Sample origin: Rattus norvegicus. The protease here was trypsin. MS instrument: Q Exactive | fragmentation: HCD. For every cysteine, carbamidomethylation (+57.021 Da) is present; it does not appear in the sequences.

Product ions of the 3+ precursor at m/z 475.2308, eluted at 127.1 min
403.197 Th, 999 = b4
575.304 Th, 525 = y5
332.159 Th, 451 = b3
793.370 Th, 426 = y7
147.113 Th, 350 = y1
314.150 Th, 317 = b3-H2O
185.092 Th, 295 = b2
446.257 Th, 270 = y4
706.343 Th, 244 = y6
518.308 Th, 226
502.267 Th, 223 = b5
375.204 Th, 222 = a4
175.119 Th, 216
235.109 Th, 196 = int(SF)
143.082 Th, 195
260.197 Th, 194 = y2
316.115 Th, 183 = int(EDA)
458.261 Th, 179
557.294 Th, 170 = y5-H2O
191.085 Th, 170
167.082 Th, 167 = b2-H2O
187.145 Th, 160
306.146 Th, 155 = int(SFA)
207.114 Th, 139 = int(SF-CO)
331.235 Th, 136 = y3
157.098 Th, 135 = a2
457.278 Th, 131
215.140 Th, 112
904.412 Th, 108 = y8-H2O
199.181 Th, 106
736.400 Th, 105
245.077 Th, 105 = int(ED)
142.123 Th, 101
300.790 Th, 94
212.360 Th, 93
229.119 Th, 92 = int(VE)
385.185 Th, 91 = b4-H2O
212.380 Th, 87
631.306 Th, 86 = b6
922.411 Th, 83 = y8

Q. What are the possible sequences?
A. PSFAVESMEDALK (confident)

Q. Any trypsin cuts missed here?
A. It has none.

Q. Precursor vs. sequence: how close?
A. Theoretical m/z = 475.2306, thus error = +0.3 ppm.

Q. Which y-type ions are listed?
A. y1, y2, y3, y4, y5, y6, y7 and y8.

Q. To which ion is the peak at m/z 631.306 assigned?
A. At m/z 631.306 the ion is b6, which denotes the first 6 residues (PSFAVE), charge 1+.